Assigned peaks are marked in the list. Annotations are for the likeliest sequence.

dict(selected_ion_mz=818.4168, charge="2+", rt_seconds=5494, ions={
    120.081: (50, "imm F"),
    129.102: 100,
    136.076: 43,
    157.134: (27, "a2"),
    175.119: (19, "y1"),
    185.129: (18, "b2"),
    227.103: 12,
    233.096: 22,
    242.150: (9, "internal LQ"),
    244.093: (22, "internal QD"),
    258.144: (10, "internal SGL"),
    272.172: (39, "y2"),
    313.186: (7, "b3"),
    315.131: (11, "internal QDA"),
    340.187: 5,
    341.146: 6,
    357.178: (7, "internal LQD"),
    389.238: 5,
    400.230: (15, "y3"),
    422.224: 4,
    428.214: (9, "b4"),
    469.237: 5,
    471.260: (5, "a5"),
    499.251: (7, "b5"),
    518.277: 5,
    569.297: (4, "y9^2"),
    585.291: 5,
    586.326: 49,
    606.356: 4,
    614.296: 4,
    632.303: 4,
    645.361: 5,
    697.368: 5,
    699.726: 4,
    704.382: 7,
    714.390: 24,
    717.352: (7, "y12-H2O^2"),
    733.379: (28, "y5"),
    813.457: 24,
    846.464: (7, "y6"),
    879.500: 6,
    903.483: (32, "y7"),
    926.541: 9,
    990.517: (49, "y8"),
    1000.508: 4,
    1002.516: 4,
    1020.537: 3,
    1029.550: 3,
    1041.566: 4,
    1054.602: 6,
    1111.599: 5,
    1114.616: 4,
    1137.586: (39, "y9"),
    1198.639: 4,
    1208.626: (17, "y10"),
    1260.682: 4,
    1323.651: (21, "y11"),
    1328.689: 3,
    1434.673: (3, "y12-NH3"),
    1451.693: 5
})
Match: ALQDAFSGLFWQPR
Assignment confidence: very high
Mods: none
Chemical formula: C77H110N20O20
Mass error: -0.9 ppm
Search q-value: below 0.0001
From protein: CDK-activating kinase assembly factor MAT1 (Mnat1, P51949)
Precursor neutral mass: 1634.819 Da
Residues whose order the peaks leave open: A1-L2, F10-W11

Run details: The biological source of the sample is Mus musculus. Experimental condition: material: nuclear extract; extract: GFP-trap immunoprecipitate. Enzymatic digestion was performed using trypsin. The peptide ions were fragmented by HCD; the mass spectrometer was Q Exactive HF-X.